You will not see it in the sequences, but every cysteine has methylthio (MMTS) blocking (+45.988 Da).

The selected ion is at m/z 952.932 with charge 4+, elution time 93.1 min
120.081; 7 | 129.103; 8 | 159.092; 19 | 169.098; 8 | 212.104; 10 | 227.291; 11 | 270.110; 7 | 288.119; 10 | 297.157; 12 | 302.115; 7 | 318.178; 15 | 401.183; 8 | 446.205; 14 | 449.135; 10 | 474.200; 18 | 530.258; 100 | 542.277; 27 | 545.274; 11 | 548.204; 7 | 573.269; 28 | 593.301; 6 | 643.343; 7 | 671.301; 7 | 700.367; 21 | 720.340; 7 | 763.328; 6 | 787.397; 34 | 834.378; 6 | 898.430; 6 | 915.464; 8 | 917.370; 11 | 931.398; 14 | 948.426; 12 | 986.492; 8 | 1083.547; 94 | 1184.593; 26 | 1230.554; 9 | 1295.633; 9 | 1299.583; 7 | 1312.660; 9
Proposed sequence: ATDWVFNNPNASVSDMDVSSSNSAQTPAQSGLPDGGGK (confidence 0.90)
Elemental formula: C158H242N46O62S
Calculated mass: 3807.6918 Da
Share of listed intensity explained: 92%
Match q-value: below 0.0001
Order not shown by the fragments: A1-D3, P9-A11, S12-A24, P33-D34, G35-K38
Annotated peaks: [(120.08, "Imm-F"), (129.10, "y1-18"), (159.09, "Imm-W"), (169.10, "internal PA"), (212.10, "internal NP"), (270.11, "b3-18"), (288.12, "b3"), (297.16, "internal PAQ"), (302.12, "internal DW"), (318.18, "y4"), (401.18, "internal DWV"), (446.21, "a4"), (449.14, "internal SDMD"), (474.20, "b4"), (530.26, "y6"), (542.28, "y12^2"), (545.27, "a5"), (573.27, "b5"), (643.34, "y7"), (700.37, "y8"), (720.34, "b6"), (787.40, "y9"), (834.38, "b7"), (898.43, "y10-17"), (915.46, "y10"), (931.40, "b8-17"), (948.43, "b8"), (986.49, "y11"), (1083.55, "y12"), (1184.59, "y13"), (1230.55, "b11"), (1295.63, "y14-17"), (1299.58, "b12-18"), (1312.66, "y14")]

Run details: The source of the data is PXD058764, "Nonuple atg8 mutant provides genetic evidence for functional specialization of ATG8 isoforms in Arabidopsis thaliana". Sample source (organism): Arabidopsis thaliana. Sample conditions: strain: Col-0; material: seedlings, 7-day-old; extract: streptavidin pull-down of biotinylated proteins, on-bead trypsin digest. Proteins were subjected to digestion with trypsin. Fragmentation was carried out by HCD, with Orbitrap Exploris 480 as the instrument.